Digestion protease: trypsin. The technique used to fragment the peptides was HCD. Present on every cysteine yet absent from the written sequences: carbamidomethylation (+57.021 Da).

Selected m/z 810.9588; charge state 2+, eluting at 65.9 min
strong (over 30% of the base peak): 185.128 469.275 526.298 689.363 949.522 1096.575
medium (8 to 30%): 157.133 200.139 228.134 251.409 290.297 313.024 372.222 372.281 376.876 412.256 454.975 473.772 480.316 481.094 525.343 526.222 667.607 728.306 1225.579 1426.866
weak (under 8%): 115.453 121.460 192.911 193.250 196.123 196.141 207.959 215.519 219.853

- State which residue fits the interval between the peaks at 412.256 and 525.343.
  They sit 113.087 apart, and that matches leucine or isoleucine (L/I) (residue mass 113.084).

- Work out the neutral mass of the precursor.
  (m/z − 1.00728) × 2 = 1619.903 Da.

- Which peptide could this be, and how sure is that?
  AIINIFFLYGPPQK, confident

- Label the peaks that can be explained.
  157.133 (a2), 185.128 (b2), 200.139 (internal IN-CO), 228.134 (internal IN), 372.222 (y3), 412.256 (b4), 469.275 (y4), 525.343 (b5), 526.298 (y5), 689.363 (y6), 949.522 (y8), 1096.575 (y9)

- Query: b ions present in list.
  b2, b4 and b5.

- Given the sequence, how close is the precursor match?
  Theoretical m/z = 810.9611, thus error = -2.8 ppm.